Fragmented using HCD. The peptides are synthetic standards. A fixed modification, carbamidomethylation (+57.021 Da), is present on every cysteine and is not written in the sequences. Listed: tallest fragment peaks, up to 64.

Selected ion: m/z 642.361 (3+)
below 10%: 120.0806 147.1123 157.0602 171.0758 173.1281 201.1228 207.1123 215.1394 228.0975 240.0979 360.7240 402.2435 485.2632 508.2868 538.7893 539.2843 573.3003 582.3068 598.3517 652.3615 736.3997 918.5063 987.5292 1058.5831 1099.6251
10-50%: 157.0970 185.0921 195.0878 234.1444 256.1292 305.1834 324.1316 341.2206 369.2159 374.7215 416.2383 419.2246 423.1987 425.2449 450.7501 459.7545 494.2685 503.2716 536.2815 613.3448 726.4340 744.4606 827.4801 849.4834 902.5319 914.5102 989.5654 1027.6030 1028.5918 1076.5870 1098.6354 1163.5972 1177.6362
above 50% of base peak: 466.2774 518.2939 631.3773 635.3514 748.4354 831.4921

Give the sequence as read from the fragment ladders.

Since the precursor at m/z 642.361 has charge 3+, its neutral mass is 1924.061 Da.

From a start of water plus a proton (19.018), the y ions read from the C-terminal end:
y1 147.1123: +128.0945 = K
y2 234.1444: +87.0321 = S
y3 305.1834: +71.0390 = A
y4 419.2246: +114.0412 = N
y5 518.2939: +99.0693 = V
y6 631.3773: +113.0834 = L/I
y7 744.4606: +113.0833 = L/I
y8 831.4921: +87.0315 = S
y9 902.5319: +71.0398 = A
y10 989.5654: +87.0335 = S
y11 1076.5870: +87.0216 = S
y12 1177.6362: +101.0492 = T
Beyond the last y ion, up to the whole peptide (MH+): 747.43 = residues not identified by this step

b-ion ladder, read starting at the N-terminus, from a single proton (1.007):
b2 195.0878: +194.0805 = a gap (could be G + H, in either order)
b3 324.1316: +129.0438 = E
b4 423.1987: +99.0671 = V
b5 536.2815: +113.0828 = L/I
b6 635.3514: +99.0699 = V
b7 748.4354: +113.0840 = L/I
b8 849.4834: +101.0480 = T

Partial sequence: [194.0805 Da]EVLVLTSSASLLVNASK. L is written for L/I.

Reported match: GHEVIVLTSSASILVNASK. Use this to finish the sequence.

194.0805: GH, 194.080 by calculation
Total: 1924.063 Da calculated, 1924.061 Da from the precursor.

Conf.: near certain, 99%
Annotated peaks: 147.1123 y1 | 234.1444 y2 | 305.1834 y3 | 419.2246 y4 | 518.2939 y5 | 631.3773 y6 | 744.4606 y7 | 831.4921 y8 | 902.5319 y9 | 989.5654 y10 | 1076.5870 y11 | 1177.6362 y12 | 195.0878 b2 | 324.1316 b3 | 423.1987 b4 | 536.2815 b5 | 635.3514 b6 | 748.4354 b7 | 374.7215 b7(2+) | 849.4834 b8 | 425.2449 b8(2+) | 1058.5831 y11-H2O | 416.2383 b8-H2O(2+) | 918.5063 b9-H2O | 459.7545 b9-H2O(2+) | 503.2716 b10-H2O(2+) | 538.7893 b11-H2O(2+) | 1163.5972 b12-H2O | 582.3068 b12-H2O(2+) | 508.2868 a5 | 173.1281 internal SI-CO | 201.1228 internal SI | 215.1394 internal LT